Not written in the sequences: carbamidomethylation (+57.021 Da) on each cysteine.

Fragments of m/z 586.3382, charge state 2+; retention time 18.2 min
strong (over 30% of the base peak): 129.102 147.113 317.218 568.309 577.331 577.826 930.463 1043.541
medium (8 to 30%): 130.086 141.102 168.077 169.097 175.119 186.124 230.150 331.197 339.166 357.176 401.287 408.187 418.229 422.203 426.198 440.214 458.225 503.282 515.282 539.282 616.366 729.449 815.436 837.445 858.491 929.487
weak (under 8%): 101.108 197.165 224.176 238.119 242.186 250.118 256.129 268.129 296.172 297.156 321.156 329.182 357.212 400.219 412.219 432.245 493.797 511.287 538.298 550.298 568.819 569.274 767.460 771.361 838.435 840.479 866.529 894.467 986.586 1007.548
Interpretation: QGKEIIADGLK (0.99)
Chemical formula: C51H90N14O17
Theoretical neutral mass: 1170.6608 Da
Explained intensity: 55%
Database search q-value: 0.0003
Organism: Homo sapiens
Residues whose order the peaks leave open: Q1-G2, G9-L10
Fragment assignments:
* 101.108 = imm(K)
* 129.102 = y1-H2O
* 130.086 = y1-NH3
* 147.113 = y1
* 168.077 = b2-H2O
* 186.124 = internal-GK
* 242.186 = y2-H2O
* 296.172 = b3-H2O
* 297.156 = b3-NH3
* 317.218 = y3
* 357.176 = internal-IADG
* 426.198 = b4-NH3
* 432.245 = y4
* 493.797 = y9++
* 503.282 = y5
* 538.298 = b5-H2O
* 539.282 = b5-NH3
* 577.331 = parent-H2O++
* 577.826 = parent-NH3++
* 616.366 = y6
* 729.449 = y7
* 837.445 = b8-H2O
* 838.435 = b8-NH3
* 840.479 = y8-H2O
* 858.491 = y8
* 894.467 = b9-H2O
* 986.586 = y9
* 1007.548 = b10-H2O

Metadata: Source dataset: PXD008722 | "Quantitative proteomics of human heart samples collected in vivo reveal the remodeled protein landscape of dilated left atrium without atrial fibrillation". Sample from Homo sapiens. Protein digestion was performed with trypsin. The mass spectrometer used was Q Exactive, with HCD as the fragmentation method.